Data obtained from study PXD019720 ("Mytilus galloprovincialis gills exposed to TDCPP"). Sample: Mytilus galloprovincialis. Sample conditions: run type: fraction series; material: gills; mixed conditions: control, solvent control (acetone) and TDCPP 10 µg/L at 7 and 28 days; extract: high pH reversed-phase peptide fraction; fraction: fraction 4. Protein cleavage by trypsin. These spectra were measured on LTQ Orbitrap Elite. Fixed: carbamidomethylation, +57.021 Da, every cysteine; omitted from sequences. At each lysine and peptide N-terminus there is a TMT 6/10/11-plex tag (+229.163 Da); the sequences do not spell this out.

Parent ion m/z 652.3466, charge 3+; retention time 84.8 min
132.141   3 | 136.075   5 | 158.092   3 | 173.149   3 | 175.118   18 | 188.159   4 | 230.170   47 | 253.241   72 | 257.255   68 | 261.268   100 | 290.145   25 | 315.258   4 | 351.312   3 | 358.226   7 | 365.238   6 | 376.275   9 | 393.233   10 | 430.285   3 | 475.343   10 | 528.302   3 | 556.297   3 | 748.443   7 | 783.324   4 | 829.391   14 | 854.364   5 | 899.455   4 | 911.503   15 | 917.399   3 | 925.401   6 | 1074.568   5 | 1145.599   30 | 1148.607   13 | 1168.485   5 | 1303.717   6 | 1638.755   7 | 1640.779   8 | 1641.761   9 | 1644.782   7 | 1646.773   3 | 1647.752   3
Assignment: LSKNEAASSFGDDR
How sure: highly likely
Mods: only the fixed ones
Molecular formula: C77[13C]8H137N21[15N]2O29
Precursor error: +0.9 ppm
Intensity explained: 21%
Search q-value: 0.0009
Observed mass: 1954.018 Da
What each peak is: 158.092 (y1-NH3); 175.118 (y1); 230.170 (tag ion); 290.145 (y2); 315.258 (a1); 430.285 (b2); 783.324 (y7); 854.364 (y8); 925.401 (y9); 1168.485 (y11)